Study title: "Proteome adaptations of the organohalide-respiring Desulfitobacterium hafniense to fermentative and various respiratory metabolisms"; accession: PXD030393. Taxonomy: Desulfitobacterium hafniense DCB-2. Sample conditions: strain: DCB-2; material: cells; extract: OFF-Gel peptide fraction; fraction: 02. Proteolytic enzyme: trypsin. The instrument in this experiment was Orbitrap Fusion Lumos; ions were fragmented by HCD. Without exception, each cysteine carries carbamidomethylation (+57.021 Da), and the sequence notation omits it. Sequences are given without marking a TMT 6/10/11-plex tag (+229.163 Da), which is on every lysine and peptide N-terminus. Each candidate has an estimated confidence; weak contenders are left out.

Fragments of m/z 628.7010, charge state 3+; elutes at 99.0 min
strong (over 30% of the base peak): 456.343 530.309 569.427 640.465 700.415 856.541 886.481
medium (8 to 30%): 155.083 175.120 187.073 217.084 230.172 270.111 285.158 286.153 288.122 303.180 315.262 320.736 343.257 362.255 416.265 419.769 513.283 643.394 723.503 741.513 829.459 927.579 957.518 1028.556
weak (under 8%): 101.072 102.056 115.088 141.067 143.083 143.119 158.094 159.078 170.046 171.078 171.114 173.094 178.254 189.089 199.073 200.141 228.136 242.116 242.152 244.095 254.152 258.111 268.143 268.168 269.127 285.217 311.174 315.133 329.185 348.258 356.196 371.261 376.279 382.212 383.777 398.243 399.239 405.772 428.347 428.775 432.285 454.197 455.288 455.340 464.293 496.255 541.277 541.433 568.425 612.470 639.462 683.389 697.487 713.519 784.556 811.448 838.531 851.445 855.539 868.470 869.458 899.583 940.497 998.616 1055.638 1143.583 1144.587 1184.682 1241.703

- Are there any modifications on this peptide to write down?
  No, there is none to report.

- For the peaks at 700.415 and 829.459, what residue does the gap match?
  Here the gap is 129.044, a match for glutamate (E) with its residue mass of 129.043.

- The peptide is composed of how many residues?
  It has 16 residues.

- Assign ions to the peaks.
  175.12 [y1]; 303.18 [y2]; 416.27 [y3]; 530.31 [y4]; 643.39 [y5]; 700.42 [y6]; 829.46 [y7]; 886.48 [y8]; 957.52 [y9]; 1028.56 [y10]; 1143.58 [y11]; 343.26 [b1]; 456.34 [b2]; 569.43 [b3]; 640.47 [b4]; 741.51 [b5]; 856.54 [b6]; 927.58 [b7]; 998.62 [b8]; 1055.64 [b9]; 1184.68 [b10]; 1241.70 [b11]; 158.09 [y1-NH3]; 286.15 [y2-NH3]; 399.24 [y3-NH3]; 513.28 [y4-NH3]; 683.39 [y6-NH3]; 811.45 [y7-H2O]; 868.47 [y8-H2O]; 869.46 [y8-NH3]; 940.50 [y9-NH3]; 723.50 [b5-H2O]; 838.53 [b6-H2O]; 315.26 [a1]; 428.35 [a2]; 541.43 [a3]; 612.47 [a4]; 713.52 [a5]; 899.58 [a7]; 115.09 [internal-AA-CO]; 143.08 [internal-AA]; 143.12 [internal-GI-CO]; 155.08 [internal-AT-H2O]; 159.08 [internal-DA-CO]; 171.11 [internal-GI]; 173.09 [internal-AT]; 187.07 [internal-DA]; 189.09 [internal-TD-CO]; 199.07 [internal-TD-H2O]; 200.14 [internal-IN-CO]; 217.08 [internal-TD]; 228.14 [internal-IN]; 242.15 [internal-LQ]; 244.10 [internal-GEG]; 258.11 [internal-DAA]; 270.11 [internal-ATD-H2O]; 285.16 [internal-GIN]; 288.12 [internal-ATD]; 315.13 [internal-DAAG]; 356.20 [internal-NLQ]; 398.24 [internal-GINL]; 101.07 [Q immonium]; 102.06 [E immonium]; 230.17 [whole tag]; 1144.59 [y11 isotope]

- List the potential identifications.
  ILIATDAAGEGINLQR, firm

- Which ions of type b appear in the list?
  b1, b2, b3, b4, b5, b6, b7, b8, b9, b10 and b11.

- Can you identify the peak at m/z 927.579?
  m/z 927.579 is assigned as b7, that is, the first 7 residues (ILIATDA), charge 1+.

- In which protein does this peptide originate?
  Helicase domain protein (Dhaf_0637, B8FV56), residues 555 to 570.

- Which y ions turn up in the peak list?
  y1, y2, y3, y4, y5, y6, y7, y8, y9, y10 and y11.